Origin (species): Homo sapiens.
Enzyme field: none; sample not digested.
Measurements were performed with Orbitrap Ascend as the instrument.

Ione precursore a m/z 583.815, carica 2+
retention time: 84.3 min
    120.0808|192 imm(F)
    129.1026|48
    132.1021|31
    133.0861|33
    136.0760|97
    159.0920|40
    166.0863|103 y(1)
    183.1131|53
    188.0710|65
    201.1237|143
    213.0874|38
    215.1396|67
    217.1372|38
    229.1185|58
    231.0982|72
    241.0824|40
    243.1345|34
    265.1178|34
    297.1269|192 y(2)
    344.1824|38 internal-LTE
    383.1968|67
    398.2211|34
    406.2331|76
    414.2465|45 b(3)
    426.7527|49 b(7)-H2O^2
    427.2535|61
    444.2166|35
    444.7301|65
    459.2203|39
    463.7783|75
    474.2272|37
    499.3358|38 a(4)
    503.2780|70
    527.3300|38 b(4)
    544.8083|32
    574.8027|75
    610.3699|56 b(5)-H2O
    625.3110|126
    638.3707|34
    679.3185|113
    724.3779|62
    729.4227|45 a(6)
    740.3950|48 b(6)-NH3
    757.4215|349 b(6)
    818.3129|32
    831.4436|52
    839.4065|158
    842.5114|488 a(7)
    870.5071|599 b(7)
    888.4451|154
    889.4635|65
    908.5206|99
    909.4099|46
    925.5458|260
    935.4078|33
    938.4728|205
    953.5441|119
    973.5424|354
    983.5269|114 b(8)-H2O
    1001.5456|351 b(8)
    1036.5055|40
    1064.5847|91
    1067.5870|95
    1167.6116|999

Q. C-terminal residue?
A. F (phenylalanine).

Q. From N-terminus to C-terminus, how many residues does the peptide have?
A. 9 residues long.

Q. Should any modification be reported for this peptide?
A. Modifications to report: none.

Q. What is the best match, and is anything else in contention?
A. REKLTELMF - very strong, 99%

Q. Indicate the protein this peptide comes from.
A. Actin-like protein 6A (ACTL6A, O96019), residues 133 to 141 (shared; other genes: 1).

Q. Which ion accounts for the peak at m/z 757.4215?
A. The signal at m/z 757.4215 is annotated b(6): the first 6 residues (REKLTE), charge 1+.